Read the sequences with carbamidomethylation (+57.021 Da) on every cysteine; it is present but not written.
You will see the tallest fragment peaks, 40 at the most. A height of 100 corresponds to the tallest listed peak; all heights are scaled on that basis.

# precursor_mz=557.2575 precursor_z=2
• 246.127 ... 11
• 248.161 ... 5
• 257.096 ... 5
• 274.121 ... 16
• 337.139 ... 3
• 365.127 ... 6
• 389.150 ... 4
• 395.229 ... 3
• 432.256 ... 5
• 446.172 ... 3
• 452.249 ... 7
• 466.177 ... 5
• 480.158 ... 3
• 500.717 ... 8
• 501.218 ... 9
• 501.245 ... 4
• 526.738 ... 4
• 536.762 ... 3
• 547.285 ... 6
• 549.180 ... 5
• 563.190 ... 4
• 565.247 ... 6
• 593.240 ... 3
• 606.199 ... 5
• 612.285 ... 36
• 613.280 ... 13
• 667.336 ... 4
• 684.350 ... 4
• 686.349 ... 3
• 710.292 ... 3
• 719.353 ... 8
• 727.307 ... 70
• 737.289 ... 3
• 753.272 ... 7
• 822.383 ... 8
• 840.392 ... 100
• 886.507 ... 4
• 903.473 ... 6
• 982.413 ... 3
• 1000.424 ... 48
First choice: ICLDCGFTK, probability 0.70; alternatively LCLDCGFTK, probability 0.30
Measured neutral mass: 1112.500 Da
Peak labels for the first candidate:
m/z 248.161: y2 +TK
m/z 395.229: y3 +F
m/z 452.249: y4 +G
m/z 612.285: y5 +C
m/z 727.307: y6 +D
m/z 840.392: y7 +L
m/z 1000.424: y8 +C
m/z 500.717: y8^2
m/z 274.121: b2 +IC
m/z 822.383: y7-18
m/z 982.413: y8-18
m/z 246.127: a2
m/z 365.127: CGF internal
m/z 389.150: CLD internal
m/z 446.172: LDCG internal
m/z 466.177: CGFT internal
m/z 480.158: DCGF internal
m/z 549.180: CLDC internal
m/z 501.218: y8^2+i

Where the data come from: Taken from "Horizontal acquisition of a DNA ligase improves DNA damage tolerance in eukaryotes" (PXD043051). The material is from Adineta vaga. Sample details: material: whole animal soluble protein extract. Protease used: trypsin. MS instrument: timsTOF Pro.